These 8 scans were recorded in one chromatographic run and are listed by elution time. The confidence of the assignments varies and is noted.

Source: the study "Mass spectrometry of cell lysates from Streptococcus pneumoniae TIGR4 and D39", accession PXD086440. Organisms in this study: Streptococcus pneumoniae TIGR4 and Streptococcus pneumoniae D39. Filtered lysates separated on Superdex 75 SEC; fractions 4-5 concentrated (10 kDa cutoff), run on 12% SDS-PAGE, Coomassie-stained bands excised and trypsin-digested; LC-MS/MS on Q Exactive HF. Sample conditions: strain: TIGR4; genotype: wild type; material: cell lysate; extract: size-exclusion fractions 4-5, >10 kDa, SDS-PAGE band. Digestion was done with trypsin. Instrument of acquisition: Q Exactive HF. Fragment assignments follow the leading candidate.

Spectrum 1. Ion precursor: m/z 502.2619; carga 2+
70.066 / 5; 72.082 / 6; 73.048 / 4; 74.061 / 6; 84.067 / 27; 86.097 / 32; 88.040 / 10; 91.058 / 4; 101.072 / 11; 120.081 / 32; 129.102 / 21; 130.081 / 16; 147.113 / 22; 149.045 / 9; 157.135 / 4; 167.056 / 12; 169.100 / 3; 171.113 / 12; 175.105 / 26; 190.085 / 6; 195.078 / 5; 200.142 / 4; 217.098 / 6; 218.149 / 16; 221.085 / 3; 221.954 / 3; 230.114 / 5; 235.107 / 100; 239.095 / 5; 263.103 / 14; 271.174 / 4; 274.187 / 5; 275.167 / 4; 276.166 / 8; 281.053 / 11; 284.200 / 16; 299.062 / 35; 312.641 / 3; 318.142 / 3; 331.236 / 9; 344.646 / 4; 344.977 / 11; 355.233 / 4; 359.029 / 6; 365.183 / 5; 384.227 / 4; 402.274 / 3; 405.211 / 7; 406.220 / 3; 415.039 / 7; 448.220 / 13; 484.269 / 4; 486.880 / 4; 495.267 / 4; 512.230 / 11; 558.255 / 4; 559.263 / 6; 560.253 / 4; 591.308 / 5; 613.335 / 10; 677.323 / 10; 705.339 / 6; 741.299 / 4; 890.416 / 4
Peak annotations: imm V = 72.082; imm T = 74.061; imm L/I = 86.097; imm Q = 101.072; b2 = 171.113; a3 = 271.174; y2 = 276.166; y3 = 405.211; y5 = 591.308; y6 = 705.339; y8 = 890.416
Best hit: IGQNSVETR
Probability: 0.90
PTMs: none | Protein match: Regulatory protein MsrR (psr, A0A0H2ZMX3) | Position in protein: 155-163 | Observed mass: 1002.509 Da

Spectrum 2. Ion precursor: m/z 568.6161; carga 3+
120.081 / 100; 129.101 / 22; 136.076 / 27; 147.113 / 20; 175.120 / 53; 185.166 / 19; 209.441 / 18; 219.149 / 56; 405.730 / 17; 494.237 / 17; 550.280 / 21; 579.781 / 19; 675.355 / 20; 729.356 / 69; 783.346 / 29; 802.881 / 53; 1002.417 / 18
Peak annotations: imm F = 120.081; y1 = 175.120; a2 = 219.149; y10 2+ = 579.781; y6 = 675.355; y13 2+ = 729.356; y14 2+ = 802.881
Best hit: VFGIERPDDVTANDR
Probability: 0.90
PTMs: none | Protein match: DNA polymerase I (polA, P59199) | Position in protein: 689-703 | Observed mass: 1702.826 Da

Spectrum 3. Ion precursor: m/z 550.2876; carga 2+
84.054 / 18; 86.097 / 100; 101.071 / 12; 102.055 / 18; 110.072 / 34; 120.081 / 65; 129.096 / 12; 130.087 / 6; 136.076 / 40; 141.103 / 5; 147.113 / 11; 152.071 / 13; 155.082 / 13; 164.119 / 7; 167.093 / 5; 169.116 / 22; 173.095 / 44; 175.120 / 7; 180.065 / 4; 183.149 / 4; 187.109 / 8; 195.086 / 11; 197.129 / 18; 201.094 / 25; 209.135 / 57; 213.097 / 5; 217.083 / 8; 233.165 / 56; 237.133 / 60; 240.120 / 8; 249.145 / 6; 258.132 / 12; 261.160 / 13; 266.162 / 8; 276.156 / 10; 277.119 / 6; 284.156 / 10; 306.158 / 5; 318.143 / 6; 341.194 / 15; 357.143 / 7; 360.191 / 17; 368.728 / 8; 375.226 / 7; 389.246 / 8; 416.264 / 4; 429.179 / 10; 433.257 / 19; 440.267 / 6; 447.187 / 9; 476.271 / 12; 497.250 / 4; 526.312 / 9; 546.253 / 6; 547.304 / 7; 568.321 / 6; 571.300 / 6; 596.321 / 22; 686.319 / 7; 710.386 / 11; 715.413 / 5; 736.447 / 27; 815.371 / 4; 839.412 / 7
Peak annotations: imm L/I = 86.097; imm E = 102.055; imm F = 120.081; y1-NH3 = 130.087; imm Y = 136.076; y1 = 147.113; a2 = 233.165; b2 = 261.160; y2 = 276.156; y3 = 375.226; y4 = 476.271; y5 = 547.304; y6 = 710.386; y7 = 839.412
Best hit: LFEYATVEK
Probability: 0.99
PTMs: none | Protein match: Acetyl-coenzyme A carboxylase carboxyl transferase subunit beta (accD, P0CC08) | Position in protein: 151-159 | Observed mass: 1098.561 Da
Another precursor seems to contribute: HVPVYIQEDMVGHK (3+), giving b2 = 237.133; y3 = 341.194; b4 = 433.257; y5 = 571.300; b5 = 596.321; y7 = 815.371

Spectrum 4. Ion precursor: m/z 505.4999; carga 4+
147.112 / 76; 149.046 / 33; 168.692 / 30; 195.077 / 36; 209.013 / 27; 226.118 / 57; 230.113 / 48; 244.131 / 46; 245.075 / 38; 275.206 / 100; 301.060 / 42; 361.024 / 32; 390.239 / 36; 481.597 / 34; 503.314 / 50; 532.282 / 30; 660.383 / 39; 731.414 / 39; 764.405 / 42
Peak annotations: y1 = 147.112; b2 = 230.113; int DE = 245.075; y2 = 275.206; y3 = 390.239; y4 = 503.314; y6 = 731.414; y13-H2O 2+ = 764.405
Best hit: TQDELDKEAEEVELDKK
Probability: 0.90
PTMs: none | Protein match: Pneumococcal surface protein A (pspA, B9W2C4) | Position in protein: 322-338 | Observed mass: 2017.970 Da

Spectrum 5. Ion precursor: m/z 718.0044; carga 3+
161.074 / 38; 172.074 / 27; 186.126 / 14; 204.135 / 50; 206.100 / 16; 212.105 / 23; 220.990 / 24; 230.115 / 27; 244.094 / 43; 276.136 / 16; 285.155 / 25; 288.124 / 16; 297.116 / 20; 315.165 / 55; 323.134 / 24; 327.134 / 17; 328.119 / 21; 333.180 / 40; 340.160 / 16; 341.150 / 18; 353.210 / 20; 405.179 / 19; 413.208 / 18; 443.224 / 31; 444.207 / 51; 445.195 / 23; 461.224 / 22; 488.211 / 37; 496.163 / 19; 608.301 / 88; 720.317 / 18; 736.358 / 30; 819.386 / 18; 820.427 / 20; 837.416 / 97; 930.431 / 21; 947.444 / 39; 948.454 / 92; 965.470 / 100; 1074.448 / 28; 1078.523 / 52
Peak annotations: a2 = 161.074; y2 = 204.135; int QT-H2O = 212.105; int QT = 230.115; int QD = 244.094; int QF = 276.136; int GNL = 285.155; y3-H2O = 315.165; y3 = 333.180; int FQE = 405.179; y4-H2O = 443.224; y4-NH3 = 444.207; y5 = 608.301; y6 = 736.358; y7-H2O = 819.386; y7 = 837.416; y8-H2O = 947.444; y8-NH3 = 948.454; y8 = 965.470; b11 = 1074.448
Best hit: GMQDTEGAGNLIQTQFQEGK
Probability: 0.90
PTMs: none | Protein match: Maltooligosaccharide ABC transporter solute-binding lipoprotein (malX, P59213) | Position in protein: 246-265 | Observed mass: 2150.991 Da

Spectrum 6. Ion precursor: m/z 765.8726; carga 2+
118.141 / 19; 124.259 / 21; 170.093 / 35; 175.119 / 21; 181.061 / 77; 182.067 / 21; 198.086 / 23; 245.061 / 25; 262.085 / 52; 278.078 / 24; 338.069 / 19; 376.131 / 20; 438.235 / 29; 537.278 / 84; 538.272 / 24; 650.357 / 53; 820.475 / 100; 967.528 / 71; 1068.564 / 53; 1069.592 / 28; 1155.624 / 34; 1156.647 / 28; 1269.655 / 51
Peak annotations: y1 = 175.119; b2-CH4SO = 198.086; b2-NH3 = 245.061; b2 = 262.085; b3 = 376.131; y4 = 537.278; y5 = 650.357; y7 = 820.475; y8 = 967.528; y9 = 1068.564; y10 = 1155.624; y11 = 1269.655
Best hit: NM(ox)NSTFGLIFSQR
Probability: 0.99
PTMs: oxidation on M2 | Protein match: Adenylosuccinate lyase (purB, A0A0H2ZQC4) | Position in protein: 344-356 | Observed mass: 1529.731 Da

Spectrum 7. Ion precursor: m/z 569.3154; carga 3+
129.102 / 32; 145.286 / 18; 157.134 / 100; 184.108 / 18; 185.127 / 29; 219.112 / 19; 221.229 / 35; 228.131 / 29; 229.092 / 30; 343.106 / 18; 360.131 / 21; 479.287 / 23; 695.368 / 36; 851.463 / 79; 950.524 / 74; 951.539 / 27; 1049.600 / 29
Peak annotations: y1-H2O = 129.102; a2 = 157.134; b2 = 185.127; int LN = 228.131; int NN = 229.092; int NNM = 360.131; y6 = 695.368; y8 = 851.463; y9 = 950.524; y10 = 1049.600
Best hit: ALLNNMVVGVSEGFKK
Probability: 0.90
PTMs: none | Protein match: Large ribosomal subunit protein uL6 (rplF, Q04MM1) | Position in protein: 70-85 | Observed mass: 1704.924 Da

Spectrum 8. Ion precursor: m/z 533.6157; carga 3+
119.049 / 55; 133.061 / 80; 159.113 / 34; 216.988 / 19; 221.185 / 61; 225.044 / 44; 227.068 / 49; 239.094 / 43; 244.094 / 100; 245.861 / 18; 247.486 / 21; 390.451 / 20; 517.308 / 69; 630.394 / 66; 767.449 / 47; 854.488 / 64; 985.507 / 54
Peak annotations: b2-NH3 = 227.068; b2 = 244.094; y5 = 517.308; y6 = 630.394; y7 = 767.449; y8 = 854.488; y9 = 985.507
Best hit: DQLASVMSHLAASIR
Probability: 0.45
Close rivals: DQLASVMSHLAASLR (0.45)
These differ only by I and L, which have the same mass.
Observed mass: 1597.825 Da